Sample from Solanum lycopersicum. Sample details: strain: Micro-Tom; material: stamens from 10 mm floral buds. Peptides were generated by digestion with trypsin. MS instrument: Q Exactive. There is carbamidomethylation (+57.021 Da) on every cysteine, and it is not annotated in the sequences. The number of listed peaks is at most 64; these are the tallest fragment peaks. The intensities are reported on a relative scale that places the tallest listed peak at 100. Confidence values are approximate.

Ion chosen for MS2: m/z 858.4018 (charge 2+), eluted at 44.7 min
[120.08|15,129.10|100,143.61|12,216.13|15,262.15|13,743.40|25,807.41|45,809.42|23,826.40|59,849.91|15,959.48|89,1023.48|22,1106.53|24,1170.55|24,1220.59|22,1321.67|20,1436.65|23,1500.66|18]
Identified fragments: [(959.48, "y9-CH4SO"), (826.40, "prec-CH4SO^2"), (807.41, "y7"), (1170.55, "y10"), (1436.65, "b13-H2O"), (1023.48, "y9"), (1220.59, "y11-CH4SO"), (1500.66, "y13"), (120.08, "immonium F"), (216.13, "b2"), (262.15, "y2")]
Sequence: SKDTNFSEGELVM(+15.99)SR
Match confidence: 0.60
Other possibilities: SKDTNFSEGEIVM(+15.99)SR (0.30)
Neutral mass: 1714.789 Da